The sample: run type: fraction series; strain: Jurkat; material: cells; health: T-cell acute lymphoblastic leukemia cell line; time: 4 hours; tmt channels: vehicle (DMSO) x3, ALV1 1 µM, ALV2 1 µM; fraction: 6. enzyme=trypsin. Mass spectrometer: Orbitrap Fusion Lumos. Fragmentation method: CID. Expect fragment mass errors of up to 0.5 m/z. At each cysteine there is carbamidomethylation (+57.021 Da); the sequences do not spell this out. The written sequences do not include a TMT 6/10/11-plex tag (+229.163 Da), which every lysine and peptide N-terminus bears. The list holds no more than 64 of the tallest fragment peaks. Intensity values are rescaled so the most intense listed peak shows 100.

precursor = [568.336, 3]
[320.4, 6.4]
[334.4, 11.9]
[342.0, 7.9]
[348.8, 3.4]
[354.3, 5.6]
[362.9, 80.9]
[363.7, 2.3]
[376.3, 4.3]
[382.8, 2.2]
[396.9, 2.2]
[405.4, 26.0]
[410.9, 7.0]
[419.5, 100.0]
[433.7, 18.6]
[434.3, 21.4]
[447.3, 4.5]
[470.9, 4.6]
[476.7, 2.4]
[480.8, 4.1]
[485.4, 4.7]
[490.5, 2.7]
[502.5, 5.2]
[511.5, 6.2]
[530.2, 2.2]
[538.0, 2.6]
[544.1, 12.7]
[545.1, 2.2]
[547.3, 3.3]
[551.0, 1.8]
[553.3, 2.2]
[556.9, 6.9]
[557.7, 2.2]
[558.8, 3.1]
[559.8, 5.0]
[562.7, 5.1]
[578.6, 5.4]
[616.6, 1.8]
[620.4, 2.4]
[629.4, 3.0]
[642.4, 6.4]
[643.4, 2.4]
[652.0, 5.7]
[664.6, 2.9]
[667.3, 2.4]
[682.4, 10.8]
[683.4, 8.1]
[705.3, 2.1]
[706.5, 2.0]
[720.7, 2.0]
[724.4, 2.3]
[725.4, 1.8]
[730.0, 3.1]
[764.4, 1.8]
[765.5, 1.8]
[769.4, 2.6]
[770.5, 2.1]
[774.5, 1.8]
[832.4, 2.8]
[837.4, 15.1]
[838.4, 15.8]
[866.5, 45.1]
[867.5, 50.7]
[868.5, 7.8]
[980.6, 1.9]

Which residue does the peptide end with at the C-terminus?
The residue is arginine (R).

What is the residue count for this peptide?
It has 13 residues.

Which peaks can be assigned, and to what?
{"682.4": "y6", "769.4": "y7", "866.5": "y8", "433.7": "y8^2", "530.2": "b2", "667.3": "b3", "334.4": "b3^2", "724.4": "b4", "362.9": "b4^2", "837.4": "b5", "419.5": "b5^2"}

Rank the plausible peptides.
WNHGLPSPLLLAR
Posterior probability: 99%

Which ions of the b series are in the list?
b2, b3, b4 and b5.